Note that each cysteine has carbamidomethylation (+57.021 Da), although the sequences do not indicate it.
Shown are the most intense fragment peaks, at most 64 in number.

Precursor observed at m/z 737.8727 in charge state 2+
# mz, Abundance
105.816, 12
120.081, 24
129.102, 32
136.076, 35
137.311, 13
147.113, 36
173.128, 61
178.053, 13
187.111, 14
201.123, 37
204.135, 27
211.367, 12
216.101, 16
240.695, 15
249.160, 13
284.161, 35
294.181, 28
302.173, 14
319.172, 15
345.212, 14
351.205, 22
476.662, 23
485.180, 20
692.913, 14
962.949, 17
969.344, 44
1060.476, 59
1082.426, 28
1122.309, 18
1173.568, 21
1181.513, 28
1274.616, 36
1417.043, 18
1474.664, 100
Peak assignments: 147.113 -> y1 +K, 345.212 -> y3 +PT, 1060.476 -> y10, 1173.568 -> y11 +I, 1274.616 -> y12 +T, 201.123 -> b2 +TV, 302.173 -> b3 +T, 129.102 -> y1-H2O, 284.161 -> b3-H2O, 173.128 -> a2
Proposed peptide: TVTITS(+27.99)NAEGQPTK - outside chance / TVTIT(+27.99)SNAEGQPTK - outside chance
The fragments leave the site open.

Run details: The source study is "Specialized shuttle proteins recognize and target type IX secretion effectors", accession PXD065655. The sample material stems from Flavobacterium johnsoniae. Proteins were digested with trypsin. The mass spectrometer was Q Exactive Plus. Where isotope peaks gave a fragment's charge, it was converted to its singly charged m/z.